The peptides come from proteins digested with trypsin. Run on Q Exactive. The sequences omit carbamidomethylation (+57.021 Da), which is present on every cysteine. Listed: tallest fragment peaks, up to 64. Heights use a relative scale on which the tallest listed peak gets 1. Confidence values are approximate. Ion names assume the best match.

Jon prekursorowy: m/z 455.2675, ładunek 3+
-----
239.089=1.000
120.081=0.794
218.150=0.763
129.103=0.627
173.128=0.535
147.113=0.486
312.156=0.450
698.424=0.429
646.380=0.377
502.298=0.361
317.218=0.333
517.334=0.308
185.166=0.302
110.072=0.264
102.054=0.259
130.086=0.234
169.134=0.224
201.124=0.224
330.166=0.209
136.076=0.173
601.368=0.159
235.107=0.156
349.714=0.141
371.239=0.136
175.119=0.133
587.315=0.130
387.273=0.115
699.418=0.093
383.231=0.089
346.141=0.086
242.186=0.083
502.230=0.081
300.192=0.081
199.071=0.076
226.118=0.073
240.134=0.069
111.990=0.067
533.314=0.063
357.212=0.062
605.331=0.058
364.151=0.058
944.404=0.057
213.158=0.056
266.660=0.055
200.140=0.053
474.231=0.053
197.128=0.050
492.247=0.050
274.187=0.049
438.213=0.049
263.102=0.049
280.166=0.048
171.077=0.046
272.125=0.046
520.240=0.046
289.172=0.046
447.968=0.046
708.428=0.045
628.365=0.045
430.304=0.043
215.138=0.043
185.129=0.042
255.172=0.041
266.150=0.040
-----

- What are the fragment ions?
  102.054 (imm E), 120.081 (imm F), 129.103 (y1-H2O), 130.086 (y1-NH3), 147.113 (y1), 200.140 (y2-H2O), 201.124 (y2-NH3), 218.150 (y2), 242.186 (b2), 300.192 (y3-NH3), 312.156 (int. IES-H2O), 317.218 (y3), 330.166 (int. IES), 346.141 (int. DFT-H2O), 357.212 (b3), 364.151 (int. DFT), 430.304 (y4), 492.247 (int. KDFT), 517.334 (y5), 587.315 (b5-H2O), 605.331 (b5), 628.365 (y6-H2O), 646.380 (y6)

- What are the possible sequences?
  * LKDFTIESLVAK 99%

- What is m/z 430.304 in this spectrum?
  For m/z 430.304, the assignment is y4: the last 4 residues (LVAK), charge 1+.

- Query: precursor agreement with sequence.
  That is an error of +3.5 ppm, since the calculated m/z is 455.2659.

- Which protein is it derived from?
  Diguanylate cyclase (TPE_2599, S6A551, Treponema pedis), residues 371 to 382.

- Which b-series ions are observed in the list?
  b2, b3 and b5.